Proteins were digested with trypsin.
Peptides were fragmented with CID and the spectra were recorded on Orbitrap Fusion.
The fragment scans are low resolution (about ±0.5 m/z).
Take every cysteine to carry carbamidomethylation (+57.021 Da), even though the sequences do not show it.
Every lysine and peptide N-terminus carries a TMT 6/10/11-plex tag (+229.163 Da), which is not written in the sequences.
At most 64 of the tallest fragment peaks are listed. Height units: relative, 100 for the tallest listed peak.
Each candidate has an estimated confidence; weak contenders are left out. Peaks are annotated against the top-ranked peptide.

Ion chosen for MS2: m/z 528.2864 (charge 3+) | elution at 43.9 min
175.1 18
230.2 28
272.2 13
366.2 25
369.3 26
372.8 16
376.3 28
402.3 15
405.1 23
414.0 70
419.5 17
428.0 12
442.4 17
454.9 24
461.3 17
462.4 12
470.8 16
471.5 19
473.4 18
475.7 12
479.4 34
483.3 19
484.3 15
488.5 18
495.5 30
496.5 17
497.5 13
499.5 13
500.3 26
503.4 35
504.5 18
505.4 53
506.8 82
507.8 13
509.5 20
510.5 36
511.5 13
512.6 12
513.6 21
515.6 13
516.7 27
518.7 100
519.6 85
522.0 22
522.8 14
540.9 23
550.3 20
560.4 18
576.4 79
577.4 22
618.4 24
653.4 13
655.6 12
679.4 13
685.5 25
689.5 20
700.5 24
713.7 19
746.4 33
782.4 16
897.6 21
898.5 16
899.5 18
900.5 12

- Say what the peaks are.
  175.1 = y1; 503.4 = y4; 618.4 = y5; 746.4 = y6; 442.4 = y7^2; 470.8 = y8^2; 700.5 = b5; 419.5 = b6^2; 483.3 = b7^2; 540.9 = b8^2

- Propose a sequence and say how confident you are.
  IATQGHQDQSIR (99%)

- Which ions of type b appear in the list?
  b5, b6, b7 and b8.

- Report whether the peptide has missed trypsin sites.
  No missed cleavages.